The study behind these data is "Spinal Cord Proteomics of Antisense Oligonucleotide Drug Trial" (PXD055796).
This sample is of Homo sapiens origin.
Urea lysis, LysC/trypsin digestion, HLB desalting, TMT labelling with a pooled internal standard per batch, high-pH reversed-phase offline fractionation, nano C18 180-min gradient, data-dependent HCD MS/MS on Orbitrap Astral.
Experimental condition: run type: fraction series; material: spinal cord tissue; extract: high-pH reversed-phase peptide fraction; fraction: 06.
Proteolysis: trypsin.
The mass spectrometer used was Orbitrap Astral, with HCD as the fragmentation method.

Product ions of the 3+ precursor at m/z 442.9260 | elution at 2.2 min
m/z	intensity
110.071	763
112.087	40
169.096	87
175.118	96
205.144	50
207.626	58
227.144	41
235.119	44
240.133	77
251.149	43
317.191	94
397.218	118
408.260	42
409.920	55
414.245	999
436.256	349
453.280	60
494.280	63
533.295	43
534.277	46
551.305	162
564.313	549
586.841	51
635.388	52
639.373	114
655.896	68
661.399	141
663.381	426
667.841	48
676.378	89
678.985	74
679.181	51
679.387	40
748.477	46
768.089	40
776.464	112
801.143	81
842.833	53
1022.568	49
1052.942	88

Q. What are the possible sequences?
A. [TMTpro]-MQVLHPAAR
How sure: confident

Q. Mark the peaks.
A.
imm H	110.071
imm R-NH3	112.087
internal-PA	169.096
y1	175.118
y4++	207.626
internal-HP	235.119
internal-PAA	240.133
internal-LH	251.149
y3	317.191
y4-NH3	397.218
a1	408.260
y4	414.245
b1	436.256
y5-NH3	534.277
y5	551.305
b2	564.313
a3	635.388
b3	663.381
b4	776.464